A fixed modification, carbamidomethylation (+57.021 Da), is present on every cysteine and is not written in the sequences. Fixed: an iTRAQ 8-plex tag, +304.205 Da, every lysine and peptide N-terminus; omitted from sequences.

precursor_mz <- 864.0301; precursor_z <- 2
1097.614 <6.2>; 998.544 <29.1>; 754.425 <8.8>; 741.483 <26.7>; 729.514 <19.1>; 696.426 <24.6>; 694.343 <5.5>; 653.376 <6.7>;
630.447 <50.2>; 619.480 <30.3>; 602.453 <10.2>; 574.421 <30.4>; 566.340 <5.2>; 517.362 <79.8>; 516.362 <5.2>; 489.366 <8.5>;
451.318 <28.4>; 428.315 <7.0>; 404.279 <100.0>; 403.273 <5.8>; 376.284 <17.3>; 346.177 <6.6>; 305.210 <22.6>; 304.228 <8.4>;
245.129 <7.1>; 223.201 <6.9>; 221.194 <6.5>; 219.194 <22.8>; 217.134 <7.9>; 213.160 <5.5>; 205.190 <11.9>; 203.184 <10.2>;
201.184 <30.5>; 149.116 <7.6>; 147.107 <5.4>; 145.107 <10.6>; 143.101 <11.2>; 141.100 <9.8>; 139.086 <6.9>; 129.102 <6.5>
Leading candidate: VLIVPFTSDK (99%)
Molecular formula: C67[13C]14H135N17[15N]2O21
Error: -2.0 ppm
Matched intensity: 59%
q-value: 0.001
Protein: ATP synthase subunit gamma, mitochondrial (PHATRDRAFT_18398, B7FTE2)
Measured neutral mass: 1726.046 Da
Stretches of unproven order: P5-F6
Assignments:
| m/z | ion |
|---|---|
| 404.279 | b1 |
| 517.362 | b2 |
| 630.447 | b3 |
| 998.544 | y6 |
| 451.318 | y1 |
| 305.210 | cleaved tag |
| 729.514 | b4 |
| 376.284 | a1 |
| 602.453 | a3 |
| 754.425 | y4 |
| 489.366 | a2 |
| 217.134 | PF-CO internal |
| 245.129 | PF internal |
| 653.376 | y3 |
| 346.177 | PFT internal |
| 1097.614 | y7 |
| 213.160 | IV internal |
| 566.340 | y2 |

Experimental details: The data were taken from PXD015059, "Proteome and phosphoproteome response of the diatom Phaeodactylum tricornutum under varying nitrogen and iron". Sampled organism(s): Phaeodactylum tricornutum. The proteins had been digested by trypsin. Tandem mass spectra were obtained on LTQ Orbitrap Velos.